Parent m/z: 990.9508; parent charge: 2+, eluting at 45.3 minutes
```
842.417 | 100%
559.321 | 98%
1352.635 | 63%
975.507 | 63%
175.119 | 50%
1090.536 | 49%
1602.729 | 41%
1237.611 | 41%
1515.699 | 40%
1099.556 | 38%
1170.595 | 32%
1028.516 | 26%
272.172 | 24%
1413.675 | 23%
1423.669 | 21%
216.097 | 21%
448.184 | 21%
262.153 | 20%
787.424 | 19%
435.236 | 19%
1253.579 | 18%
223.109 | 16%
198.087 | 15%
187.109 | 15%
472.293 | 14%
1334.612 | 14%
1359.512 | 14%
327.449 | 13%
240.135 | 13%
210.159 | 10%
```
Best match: SVM[+15.9949]SM[+15.9949]DQAASVPYFYPR
How sure: confident, 99%
Mods: oxidation on M3 and oxidation on M5; Elemental formula: C87H129N21O28S2; Theoretical neutral mass: 1979.8757 Da; Precursor mass error: +5.7 ppm; Intensity explained: 34%; Order not fixed by the main ion series: S1-V2, M3-M5, D6-Q7, S10-V11, P12-F14
Assigned peaks:
* 842.417 = y6
* 175.119 = y1
* 1099.556 = y9
* 1170.595 = y10
* 1028.516 = y8
* 272.172 = y2
* 1413.675 = y12
* 435.236 = y3
* 187.109 = b2

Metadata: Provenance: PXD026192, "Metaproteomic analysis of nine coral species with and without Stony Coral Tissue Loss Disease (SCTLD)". Conditions of this sample: organism: Pseudodiploria clivosa; material: coral nubbin (tissue with skeleton). Enzymatic digestion was performed using trypsin. The mass spectrometer was Orbitrap Fusion Lumos.